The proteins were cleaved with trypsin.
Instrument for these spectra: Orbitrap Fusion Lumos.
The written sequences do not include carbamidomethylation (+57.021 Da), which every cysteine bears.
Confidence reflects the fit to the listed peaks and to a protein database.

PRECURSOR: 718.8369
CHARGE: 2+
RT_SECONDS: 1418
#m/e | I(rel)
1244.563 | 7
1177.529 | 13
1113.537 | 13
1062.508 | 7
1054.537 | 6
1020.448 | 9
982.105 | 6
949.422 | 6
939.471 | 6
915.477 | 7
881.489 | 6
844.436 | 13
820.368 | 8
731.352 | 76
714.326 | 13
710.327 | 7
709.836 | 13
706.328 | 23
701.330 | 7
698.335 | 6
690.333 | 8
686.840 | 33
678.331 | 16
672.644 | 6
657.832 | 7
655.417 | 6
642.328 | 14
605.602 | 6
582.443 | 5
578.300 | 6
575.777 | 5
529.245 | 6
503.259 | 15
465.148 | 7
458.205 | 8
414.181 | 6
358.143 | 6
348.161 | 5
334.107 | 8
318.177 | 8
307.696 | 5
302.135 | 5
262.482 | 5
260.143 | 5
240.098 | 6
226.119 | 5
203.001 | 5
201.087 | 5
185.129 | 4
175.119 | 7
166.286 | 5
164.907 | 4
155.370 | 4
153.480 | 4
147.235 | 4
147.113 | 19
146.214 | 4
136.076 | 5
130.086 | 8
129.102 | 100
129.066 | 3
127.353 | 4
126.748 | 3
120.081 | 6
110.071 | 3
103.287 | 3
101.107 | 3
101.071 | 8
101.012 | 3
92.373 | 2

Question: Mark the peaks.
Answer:
147.113 → y1 +K
318.177 → y3 +GN
503.259 → y5 +GQ
731.352 → y7 +PM
844.436 → y8 +L
915.477 → y9 +A
1062.508 → y10 +M[Oxidation]
1177.529 → y11 +D
260.143 → b2 +KM
706.328 → b6
129.102 → y1-H2O
130.086 → y1-NH3
714.326 → y7-NH3
1113.537 → y11-CH4SO
358.143 → b3-NH3
458.205 → b4-CH4SO
529.245 → b5-CH4SO
642.328 → b6-CH4SO
101.107 → a1
678.331 → a6
686.840 → precursor-CH4SO++
709.836 → precursor-H2O++
710.327 → precursor-NH3++
334.107 → int DM[Oxidation]A
414.181 → int PMGQ
465.148 → int MDM[Oxidation]A
101.071 → immonium Q

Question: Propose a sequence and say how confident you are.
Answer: KMDM[Oxidation]ALPMGQGNK
How sure: 99%

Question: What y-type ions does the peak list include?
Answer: y1, y3, y5, y7, y8, y9, y10 and y11.